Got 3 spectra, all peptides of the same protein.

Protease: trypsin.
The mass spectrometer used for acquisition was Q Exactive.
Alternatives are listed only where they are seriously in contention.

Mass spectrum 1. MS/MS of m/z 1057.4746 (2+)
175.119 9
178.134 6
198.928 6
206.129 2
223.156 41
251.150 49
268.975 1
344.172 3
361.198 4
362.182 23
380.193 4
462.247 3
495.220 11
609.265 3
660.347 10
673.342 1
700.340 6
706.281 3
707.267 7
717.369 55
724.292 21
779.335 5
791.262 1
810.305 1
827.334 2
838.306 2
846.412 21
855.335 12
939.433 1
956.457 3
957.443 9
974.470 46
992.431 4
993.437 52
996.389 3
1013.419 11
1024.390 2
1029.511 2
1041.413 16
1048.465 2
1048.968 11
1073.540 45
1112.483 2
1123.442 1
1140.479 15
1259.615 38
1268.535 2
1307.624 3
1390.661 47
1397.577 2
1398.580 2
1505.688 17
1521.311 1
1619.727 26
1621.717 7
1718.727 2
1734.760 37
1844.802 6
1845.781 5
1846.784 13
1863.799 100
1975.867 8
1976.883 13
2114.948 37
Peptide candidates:
1. HLEDNDMWVQEGPTTWR (confidence 99%)
Fragment ions:
ion	m/z
y(1)	175.119
a(2)	223.156
b(2)	251.150
y(2)-NH3	344.172
y(2)	361.198
b(3)-H2O	362.182
b(3)	380.193
y(3)	462.247
b(4)	495.220
b(5)	609.265
y(5)	660.347
y(6)-NH3	700.340
b(6)-H2O	706.281
b(6)-NH3	707.267
y(6)	717.369
b(6)	724.292
a(7)	827.334
b(7)-NH3	838.306
y(7)	846.412
b(7)	855.335
y(8)-H2O	956.457
y(8)-NH3	957.443
y(8)	974.470
a(8)	1013.419
b(8)-NH3	1024.390
b(8)	1041.413
parent-H2O++	1048.465
parent-NH3++	1048.968
y(9)	1073.540
a(9)	1112.483
b(9)	1140.479
y(10)	1259.615
b(10)	1268.535
y(11)	1390.661
b(11)	1397.577
b(11) 13C	1398.580
y(12)	1505.688
y(13)	1619.727
y(14)	1734.760
y(15)-H2O	1845.781
y(15)-NH3	1846.784
y(15)	1863.799
y(16)	1976.883

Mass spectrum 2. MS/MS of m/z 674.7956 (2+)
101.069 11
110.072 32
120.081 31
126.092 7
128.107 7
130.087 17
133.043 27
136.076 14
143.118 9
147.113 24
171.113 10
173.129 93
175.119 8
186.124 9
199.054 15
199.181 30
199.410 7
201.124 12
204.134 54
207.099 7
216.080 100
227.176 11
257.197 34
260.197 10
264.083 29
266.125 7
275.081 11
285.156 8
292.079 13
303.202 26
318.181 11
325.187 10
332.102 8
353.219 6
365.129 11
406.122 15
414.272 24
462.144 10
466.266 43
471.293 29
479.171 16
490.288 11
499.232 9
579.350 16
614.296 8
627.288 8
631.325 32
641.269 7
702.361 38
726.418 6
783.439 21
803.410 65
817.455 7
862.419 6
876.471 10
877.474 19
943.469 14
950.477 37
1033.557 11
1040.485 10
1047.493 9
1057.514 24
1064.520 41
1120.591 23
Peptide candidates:
1. C[Carbamidomethyl]MNC[Carbamidomethyl]GFIYVGK (confidence 99%)
Fragment ions:
ion	m/z
Imm-F	120.081
y(1)-NH3	130.087
a(1)	133.043
Imm-Y	136.076
y(1)	147.113
y(2)-H2O	186.124
y(2)	204.134
a(2)	264.083
b(2)	292.079
y(3)	303.202
GFI internal	318.181
NC[Carbamidomethyl]G internal	332.102
C[Carbamidomethyl]GF internal	365.129
b(3)	406.122
y(4)	466.266
NC[Carbamidomethyl]GF internal	479.171
y(5)	579.350
y(6)	726.418
y(7)	783.439
y(8)	943.469
y(9)-NH3	1040.485
y(9)	1057.514

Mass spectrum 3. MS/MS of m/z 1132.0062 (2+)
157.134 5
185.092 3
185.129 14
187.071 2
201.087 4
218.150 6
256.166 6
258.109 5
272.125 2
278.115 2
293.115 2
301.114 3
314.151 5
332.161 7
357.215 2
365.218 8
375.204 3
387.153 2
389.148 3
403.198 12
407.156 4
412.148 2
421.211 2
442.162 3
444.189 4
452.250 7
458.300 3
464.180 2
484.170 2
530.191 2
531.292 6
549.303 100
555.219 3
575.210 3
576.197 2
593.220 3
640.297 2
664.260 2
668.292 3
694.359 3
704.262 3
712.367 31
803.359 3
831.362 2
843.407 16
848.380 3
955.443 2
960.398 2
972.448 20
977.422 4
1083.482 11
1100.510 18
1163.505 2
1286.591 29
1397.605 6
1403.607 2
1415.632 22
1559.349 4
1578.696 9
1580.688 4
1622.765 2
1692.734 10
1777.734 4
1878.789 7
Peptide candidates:
1. LAAEGENYEWQEMYPSFAK (confidence 99%)
Fragment ions:
ion	m/z
a(2)	157.134
PS internal	185.092
b(2)	185.129
EG internal	187.071
AE internal	201.087
y(2)	218.150
b(3)	256.166
QE internal	258.109
AAE internal	272.125
NY internal	278.115
YE internal	293.115
GEN internal	301.114
PSF-H2O internal	314.151
PSF internal	332.161
y(3)	365.218
AEGE internal	387.153
QEM internal	389.148
PSFA internal	403.198
ENY internal	407.156
EWQ internal	444.189
y(4)	452.250
GENY internal	464.180
y(5)-H2O	531.292
y(5)	549.303
b(7)-NH3	668.292
y(6)-H2O	694.359
y(6)	712.367
y(7)	843.407
b(8)	848.380
b(9)-NH3	960.398
y(8)	972.448
b(9)	977.422
y(9)-NH3	1083.482
y(9)	1100.510
b(10)	1163.505
y(10)	1286.591
y(11)	1415.632
y(12)	1578.696
y(13)	1692.734
y(15)	1878.789

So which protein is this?
Rubrerythrin (rbr, A0A0B7GXI4, Treponema phagedenis).

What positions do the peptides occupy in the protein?
LAAEGENYEWQEMYPSFAK (89-107), HLEDNDMWVQEGPTTWR (141-157), CMNCGFIYVGK (158-168).

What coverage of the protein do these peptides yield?
covered=47; length=191 residues; coverage=25%